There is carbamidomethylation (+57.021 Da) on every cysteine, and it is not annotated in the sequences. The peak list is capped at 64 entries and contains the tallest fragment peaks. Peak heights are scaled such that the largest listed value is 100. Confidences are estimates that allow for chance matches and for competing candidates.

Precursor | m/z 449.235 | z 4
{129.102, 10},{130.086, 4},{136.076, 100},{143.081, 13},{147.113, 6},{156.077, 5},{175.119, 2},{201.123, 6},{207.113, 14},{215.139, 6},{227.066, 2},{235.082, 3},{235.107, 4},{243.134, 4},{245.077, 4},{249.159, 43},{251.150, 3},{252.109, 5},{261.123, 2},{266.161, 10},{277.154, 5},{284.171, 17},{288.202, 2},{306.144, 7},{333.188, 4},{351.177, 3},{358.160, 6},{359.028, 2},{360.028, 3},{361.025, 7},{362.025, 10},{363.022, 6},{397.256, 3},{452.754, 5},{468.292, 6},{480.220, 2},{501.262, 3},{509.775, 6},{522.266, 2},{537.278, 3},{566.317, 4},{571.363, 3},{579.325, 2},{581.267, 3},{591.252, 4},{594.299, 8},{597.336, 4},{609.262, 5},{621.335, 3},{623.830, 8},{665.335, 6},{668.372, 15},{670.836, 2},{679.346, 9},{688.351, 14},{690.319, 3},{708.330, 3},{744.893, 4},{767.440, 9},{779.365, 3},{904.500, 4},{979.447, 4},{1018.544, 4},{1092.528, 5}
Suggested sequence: AAYIEDINHVAEALHK 0.99
Mods: none
Monoisotopic mass: 1792.9108 Da
Backbone bonds with an ion: 14 of 15
From protein: Histidine triad domain protein (RIL182_00960, C7G666)
Residues: 61-76
Protein's organism: Roseburia intestinalis
Neutral mass: 1792.911 Da
Order not shown by the fragments: none
Peak labels:
129.102  y1-H2O
130.086  y1-NH3
136.076  imm. Y
143.081  b2
147.113  y1
207.113  int. AY-CO
215.139  int. IE-CO
227.066  int. ED-H2O
235.107  int. AY
243.134  int. IE
245.077  int. ED
249.159  int. YI-CO
251.150  int. LH
252.109  int. NH
266.161  y2-H2O
277.154  int. YI
284.171  y2
306.144  b3
351.177  int. NHV
358.160  int. IED
397.256  y3
452.754  y8++
468.292  y4
480.220  int. DINH
501.262  y9-NH3++
509.775  y9++
566.317  y10++
579.325  y5-H2O
597.336  y5
623.830  y11++
668.372  y6
679.346  y12-H2O++
688.351  y12++
744.893  y13++
767.440  y7
904.500  y8
1018.544  y9

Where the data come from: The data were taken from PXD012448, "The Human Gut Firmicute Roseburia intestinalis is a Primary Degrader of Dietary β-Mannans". The sample material stems from Roseburia intestinalis L1-82. Digestion protease: trypsin. The peptide ions were fragmented by HCD; the mass spectrometer was Q Exactive.